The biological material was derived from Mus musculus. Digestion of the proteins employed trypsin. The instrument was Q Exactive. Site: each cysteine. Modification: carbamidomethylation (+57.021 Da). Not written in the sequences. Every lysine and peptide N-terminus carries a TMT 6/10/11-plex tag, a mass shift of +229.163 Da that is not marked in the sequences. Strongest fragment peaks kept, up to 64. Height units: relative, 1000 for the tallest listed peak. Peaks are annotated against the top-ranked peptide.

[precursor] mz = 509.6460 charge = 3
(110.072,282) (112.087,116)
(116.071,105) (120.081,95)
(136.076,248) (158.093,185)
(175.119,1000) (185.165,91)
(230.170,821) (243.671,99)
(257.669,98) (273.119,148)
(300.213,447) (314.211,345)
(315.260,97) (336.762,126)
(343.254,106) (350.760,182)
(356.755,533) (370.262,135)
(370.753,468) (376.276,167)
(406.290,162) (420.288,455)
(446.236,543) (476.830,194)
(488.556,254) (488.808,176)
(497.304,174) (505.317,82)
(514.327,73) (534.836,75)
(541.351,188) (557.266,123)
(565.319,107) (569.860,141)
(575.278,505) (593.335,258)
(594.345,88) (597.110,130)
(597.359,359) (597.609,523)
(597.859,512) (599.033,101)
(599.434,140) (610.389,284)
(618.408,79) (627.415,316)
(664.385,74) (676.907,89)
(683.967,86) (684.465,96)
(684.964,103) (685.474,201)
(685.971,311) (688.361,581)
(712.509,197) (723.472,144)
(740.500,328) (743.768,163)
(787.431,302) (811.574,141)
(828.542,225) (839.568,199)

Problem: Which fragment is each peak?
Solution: 175.12 y1 +R; 446.24 y4 +GVD; 575.28 y5 +E; 688.36 y6 +L; 787.43 y7 +V; 514.33 b3 +RGA; 257.67 b3 2+; 627.42 b4 +L; 314.21 b4 2+; 740.50 b5 +I; 370.75 b5 2+; 839.57 b6 +V; 420.29 b6 2+; 476.83 b7 2+ +L; 541.35 b8 2+ +E; 569.86 b9 2+ +G; 676.91 b11 2+ +VD; 158.09 y1-NH3; 273.12 y2-NH3; 557.27 y5-H2O; 497.30 b3-NH3; 610.39 b4-NH3; 723.47 b5-NH3; 811.57 a6; 112.09 imm R-NH3; 230.17 intact tag

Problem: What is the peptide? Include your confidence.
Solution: RGALIVLEGVDR
Probability: 99%

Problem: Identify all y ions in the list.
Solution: y1, y4, y5, y6 and y7.